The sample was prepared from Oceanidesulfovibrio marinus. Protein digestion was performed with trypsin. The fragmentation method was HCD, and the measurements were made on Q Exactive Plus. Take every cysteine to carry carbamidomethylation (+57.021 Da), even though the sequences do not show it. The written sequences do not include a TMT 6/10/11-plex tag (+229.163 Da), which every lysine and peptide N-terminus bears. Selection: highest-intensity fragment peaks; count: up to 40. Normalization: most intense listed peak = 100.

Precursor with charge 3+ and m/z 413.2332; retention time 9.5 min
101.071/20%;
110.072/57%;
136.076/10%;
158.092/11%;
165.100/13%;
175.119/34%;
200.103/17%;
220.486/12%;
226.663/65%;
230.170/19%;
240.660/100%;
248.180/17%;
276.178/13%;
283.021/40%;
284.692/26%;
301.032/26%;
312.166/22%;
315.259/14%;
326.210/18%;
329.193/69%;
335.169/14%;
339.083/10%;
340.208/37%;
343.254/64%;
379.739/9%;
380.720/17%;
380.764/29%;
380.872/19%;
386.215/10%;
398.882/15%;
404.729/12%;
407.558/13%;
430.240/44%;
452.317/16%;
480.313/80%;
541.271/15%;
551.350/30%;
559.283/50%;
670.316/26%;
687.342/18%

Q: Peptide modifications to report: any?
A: Negative.

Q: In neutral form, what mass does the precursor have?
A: The expression (m/z − 1.00728) × 3 evaluates to 1236.678 Da.

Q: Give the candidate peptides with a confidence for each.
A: LHAQETPGR
Conf.: almost certain

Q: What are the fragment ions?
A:
mz,ion
101.071,Imm-Q
110.072,Imm-H
158.092,y_1-NH3
165.100,y_3 2+
175.119,y_1
200.103,internal-AQ
230.170,cleaved tag
240.660,b_2 2+
276.178,b_3 2+
312.166,y_3-NH3
315.259,a_1
329.193,y_3
335.169,y_6-H2O 2+
340.208,b_4 2+
343.254,b_1
404.729,b_5 2+
407.558,parent-NH3 3+
430.240,y_4
452.317,a_2
480.313,b_2
541.271,y_5-H2O
551.350,b_3
559.283,y_5
670.316,y_6-NH3
687.342,y_6

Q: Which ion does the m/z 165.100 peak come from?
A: What appears at m/z 165.100 is y_3 2+, namely the last 3 residues (PGR), charge 2+.